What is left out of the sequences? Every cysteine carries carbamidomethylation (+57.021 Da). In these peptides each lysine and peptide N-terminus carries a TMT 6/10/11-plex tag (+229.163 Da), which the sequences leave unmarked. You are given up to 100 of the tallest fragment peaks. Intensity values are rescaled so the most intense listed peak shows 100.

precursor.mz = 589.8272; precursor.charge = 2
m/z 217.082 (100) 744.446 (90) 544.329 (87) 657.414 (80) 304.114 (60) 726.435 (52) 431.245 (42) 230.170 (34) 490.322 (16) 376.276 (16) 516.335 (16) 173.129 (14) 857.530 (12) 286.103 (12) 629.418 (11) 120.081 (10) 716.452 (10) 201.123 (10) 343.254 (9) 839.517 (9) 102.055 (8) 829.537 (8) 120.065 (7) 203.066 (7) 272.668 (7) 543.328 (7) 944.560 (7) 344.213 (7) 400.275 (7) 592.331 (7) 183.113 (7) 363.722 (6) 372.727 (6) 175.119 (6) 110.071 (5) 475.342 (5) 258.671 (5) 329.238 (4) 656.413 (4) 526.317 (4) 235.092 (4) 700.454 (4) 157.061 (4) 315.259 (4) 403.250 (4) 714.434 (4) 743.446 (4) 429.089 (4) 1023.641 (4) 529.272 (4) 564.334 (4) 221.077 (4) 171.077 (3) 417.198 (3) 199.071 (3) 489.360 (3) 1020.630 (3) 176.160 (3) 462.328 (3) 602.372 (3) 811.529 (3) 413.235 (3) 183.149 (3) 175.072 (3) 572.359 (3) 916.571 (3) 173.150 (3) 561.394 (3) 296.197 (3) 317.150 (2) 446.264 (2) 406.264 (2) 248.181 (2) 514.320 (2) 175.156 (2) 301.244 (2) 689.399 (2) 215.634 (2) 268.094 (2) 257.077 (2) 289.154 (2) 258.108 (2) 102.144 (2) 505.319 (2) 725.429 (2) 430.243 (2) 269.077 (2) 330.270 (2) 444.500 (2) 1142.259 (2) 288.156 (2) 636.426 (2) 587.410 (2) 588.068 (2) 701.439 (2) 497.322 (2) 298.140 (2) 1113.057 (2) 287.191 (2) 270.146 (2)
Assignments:
- y1-H2O, 102.06
- y1, 120.07
- int(SL-CO), 173.13
- int(SD-CO), 175.07
- int(SL-H2O), 183.11
- int(SL), 201.12
- int(SD), 203.07
- y2-H2O, 217.08
- tag ion, 230.17
- y2, 235.09
- int(SLS-H2O), 270.15
- int(SLS), 288.16
- y3-H2O, 304.11
- b1, 344.21
- a2, 403.25
- b2-H2O, 413.24
- y4-H2O, 417.20
- b2, 431.25
- a3, 516.34
- b3-H2O, 526.32
- b3, 544.33
- a4, 629.42
- b4, 657.41
- a5, 716.45
- b5-H2O, 726.44
- b5, 744.45
- a6, 829.54
- b6-H2O, 839.52
- b6, 857.53
- a7, 916.57
- b7, 944.56
Best candidate: NSLLSLSDT
Conf.: 99%
Chemical formula: C47[13C]4H88N11[15N]O19
Bonds covered: 8 of 8
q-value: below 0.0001
Observed mass: 1177.640 Da
Order not shown by the fragments: none

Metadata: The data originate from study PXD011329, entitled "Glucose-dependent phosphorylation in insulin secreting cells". Species of origin: Rattus norvegicus. Conditions of this sample: strain: INS-1E; material: cell lysate; medium: Krebs-Ringer bicarbonate HEPES buffer; multiplexed conditions: high glucose 16.7 mM and low glucose 2.5 mM at 5, 30 and 60 min. Digestion protease: trypsin. These spectra were measured on LTQ Orbitrap Elite.